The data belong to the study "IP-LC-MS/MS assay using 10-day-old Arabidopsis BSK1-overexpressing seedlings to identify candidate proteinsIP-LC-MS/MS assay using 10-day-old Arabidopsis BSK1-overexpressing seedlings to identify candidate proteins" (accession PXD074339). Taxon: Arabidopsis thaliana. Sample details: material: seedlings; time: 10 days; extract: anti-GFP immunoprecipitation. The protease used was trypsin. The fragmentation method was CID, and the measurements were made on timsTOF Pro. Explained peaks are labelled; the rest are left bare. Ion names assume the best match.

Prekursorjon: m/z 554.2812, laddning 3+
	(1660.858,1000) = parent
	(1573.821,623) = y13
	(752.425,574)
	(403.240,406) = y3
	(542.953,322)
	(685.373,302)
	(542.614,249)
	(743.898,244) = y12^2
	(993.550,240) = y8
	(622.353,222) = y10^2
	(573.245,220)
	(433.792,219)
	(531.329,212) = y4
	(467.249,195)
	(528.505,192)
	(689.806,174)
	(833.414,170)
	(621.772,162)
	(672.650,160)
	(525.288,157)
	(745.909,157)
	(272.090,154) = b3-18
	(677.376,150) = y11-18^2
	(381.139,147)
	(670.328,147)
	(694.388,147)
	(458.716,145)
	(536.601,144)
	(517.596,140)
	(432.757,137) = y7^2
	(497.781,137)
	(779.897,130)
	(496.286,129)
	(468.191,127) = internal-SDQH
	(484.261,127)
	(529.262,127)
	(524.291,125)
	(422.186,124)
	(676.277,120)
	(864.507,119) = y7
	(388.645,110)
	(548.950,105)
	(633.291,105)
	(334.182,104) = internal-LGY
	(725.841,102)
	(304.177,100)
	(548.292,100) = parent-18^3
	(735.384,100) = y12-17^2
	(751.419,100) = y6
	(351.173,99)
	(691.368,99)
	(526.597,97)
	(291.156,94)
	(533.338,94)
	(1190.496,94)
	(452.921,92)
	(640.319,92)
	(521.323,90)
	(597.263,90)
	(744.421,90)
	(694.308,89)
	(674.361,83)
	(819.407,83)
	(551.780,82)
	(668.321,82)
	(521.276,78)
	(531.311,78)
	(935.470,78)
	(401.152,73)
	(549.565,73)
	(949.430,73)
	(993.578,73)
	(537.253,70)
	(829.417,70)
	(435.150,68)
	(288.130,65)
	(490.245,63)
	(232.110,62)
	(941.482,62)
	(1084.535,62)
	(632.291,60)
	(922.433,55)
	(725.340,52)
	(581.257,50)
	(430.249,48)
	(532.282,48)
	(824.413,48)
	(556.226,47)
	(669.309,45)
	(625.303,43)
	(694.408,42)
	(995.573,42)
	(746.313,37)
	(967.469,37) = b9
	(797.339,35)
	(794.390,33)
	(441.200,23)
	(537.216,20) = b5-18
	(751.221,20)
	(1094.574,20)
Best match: SSDQHLELGYKVER - high, 99%
Mods: none | Error: +0.1 ppm | Share of listed intensity explained: 31% | Cleavages seen: 9 of 13 | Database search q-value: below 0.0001 | Order not shown by the fragments: D3-Q4, H5-L6, V12-R14